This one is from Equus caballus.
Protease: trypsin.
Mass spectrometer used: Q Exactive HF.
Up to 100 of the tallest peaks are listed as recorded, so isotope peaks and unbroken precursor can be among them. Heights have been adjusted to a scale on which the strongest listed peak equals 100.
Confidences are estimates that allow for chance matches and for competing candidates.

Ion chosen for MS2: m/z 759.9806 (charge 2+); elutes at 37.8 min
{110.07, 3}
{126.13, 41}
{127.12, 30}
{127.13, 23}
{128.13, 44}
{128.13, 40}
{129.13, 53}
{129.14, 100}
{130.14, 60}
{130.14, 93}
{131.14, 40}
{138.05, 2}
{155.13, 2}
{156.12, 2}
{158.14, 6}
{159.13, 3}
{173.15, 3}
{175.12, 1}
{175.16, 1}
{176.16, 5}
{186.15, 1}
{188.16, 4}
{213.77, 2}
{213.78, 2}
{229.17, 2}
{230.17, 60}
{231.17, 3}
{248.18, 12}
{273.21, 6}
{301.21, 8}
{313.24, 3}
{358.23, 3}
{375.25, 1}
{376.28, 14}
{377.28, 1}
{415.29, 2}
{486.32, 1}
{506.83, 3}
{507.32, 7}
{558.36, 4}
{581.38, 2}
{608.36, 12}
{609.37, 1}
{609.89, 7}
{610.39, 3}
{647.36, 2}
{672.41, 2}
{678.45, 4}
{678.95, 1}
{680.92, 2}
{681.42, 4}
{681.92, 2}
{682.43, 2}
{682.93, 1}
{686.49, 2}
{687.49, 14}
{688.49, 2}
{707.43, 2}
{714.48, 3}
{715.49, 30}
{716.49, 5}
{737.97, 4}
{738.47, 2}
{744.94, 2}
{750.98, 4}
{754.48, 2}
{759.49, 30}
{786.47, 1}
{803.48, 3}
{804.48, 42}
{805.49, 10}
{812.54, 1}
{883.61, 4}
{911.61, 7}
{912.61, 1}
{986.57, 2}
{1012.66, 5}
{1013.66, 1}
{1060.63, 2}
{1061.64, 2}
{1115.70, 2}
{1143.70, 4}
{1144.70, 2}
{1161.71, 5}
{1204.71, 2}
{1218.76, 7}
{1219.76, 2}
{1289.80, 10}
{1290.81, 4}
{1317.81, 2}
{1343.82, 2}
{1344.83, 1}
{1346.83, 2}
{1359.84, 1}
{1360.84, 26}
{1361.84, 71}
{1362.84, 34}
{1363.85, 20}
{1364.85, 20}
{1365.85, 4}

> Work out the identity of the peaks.
- y1 +K(+229.16), 376.28
- y2 +M, 507.32
- y3 +T, 608.36
- y4 +V, 707.43
- y5 +P, 804.48
- y6++ +K(+229.16), 581.38
- y7 +G, 1218.76
- y7++, 609.89
- b1 +(+229.16)-A, 301.21
- b2 +G, 358.23
- b3 +K(+229.16), 715.49
- b4 +P, 812.54
- b5 +V, 911.61
- b6 +T, 1012.66
- b6++, 506.83
- b7 +M, 1143.70
- y5-H2O, 786.47
- a1, 273.21
- a3, 687.49
- a5, 883.61
- a7, 1115.70
- prec-H2O++, 750.98
- whole tag, 230.17
- tag reporter, 126.13
- tag reporter, 127.12
- tag reporter, 127.13
- tag reporter, 128.13
- tag reporter, 128.13
- tag reporter, 129.13
- tag reporter, 129.14
- tag reporter, 130.14
- tag reporter, 130.14
- tag reporter, 131.14
- whole tag isotope, 231.17
- y1 isotope, 377.28
- y3 isotope, 609.37
- y7++ isotope, 610.39
- a3 isotope, 688.49
- b3 isotope, 716.49
- y5 isotope, 805.49
- b5 isotope, 912.61
- b6 isotope, 1013.66
- b7 isotope, 1144.70
- y7 isotope, 1219.76

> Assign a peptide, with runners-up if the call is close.
(+229.16)-AGK(+229.16)PVTMK(+229.16)
Probability: 99%